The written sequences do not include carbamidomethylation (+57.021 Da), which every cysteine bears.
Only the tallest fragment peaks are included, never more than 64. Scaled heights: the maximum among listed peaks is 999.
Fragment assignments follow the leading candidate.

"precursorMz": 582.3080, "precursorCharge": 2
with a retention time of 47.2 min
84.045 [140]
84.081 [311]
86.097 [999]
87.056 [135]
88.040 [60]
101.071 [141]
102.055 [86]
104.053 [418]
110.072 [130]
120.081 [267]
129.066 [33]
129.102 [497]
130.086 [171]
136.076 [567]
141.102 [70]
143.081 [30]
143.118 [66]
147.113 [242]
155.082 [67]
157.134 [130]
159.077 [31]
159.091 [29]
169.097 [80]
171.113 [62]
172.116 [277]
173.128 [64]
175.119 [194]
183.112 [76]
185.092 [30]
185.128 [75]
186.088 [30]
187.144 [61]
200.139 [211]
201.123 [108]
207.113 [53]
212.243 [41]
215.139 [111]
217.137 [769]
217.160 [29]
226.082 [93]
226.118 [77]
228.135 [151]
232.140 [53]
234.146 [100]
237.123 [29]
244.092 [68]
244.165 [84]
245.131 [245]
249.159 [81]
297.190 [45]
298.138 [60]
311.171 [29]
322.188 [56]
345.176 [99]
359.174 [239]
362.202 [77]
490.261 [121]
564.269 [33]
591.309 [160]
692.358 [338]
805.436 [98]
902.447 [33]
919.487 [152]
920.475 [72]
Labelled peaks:
ion	m/z
y(1) +K	147.113
y(2) +S	234.146
y(3) +Q	362.202
y(5) +GA	490.261
y(6) +T	591.309
y(7) +T	692.358
y(8) +I	805.436
y(9) +N	919.487
b(2) +ML	245.131
b(3) +N	359.174
y(1)-H2O	129.102
y(1)-NH3	130.086
y(3)-NH3	345.176
y(5)-NH3++	237.123
y(9)-NH3	902.447
a(2)	217.137
GA internal	129.066
TG internal	159.077
IT-CO internal	187.144
LN-CO internal	200.139
IT internal	215.139
LN internal	228.135
Q-NH3 immonium	84.045
K-NH3 immonium	84.081
L/I immonium	86.097
N immonium	87.056
Q immonium	101.071
M immonium	104.053
First choice: MLNITTGAQSK (99%)
Modifications: none
Molecular formula: C48H86N14O17S
Mass error: -0.1 ppm
Intensity explained: 64%
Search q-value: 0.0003
Measured neutral mass: 1162.601 Da
Residues whose order the peaks leave open: M1-L2, G7-A8

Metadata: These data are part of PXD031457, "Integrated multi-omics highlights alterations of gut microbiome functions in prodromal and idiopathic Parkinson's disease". Peptides were generated by digestion with trypsin. Mass spectrometer: Q Exactive HF.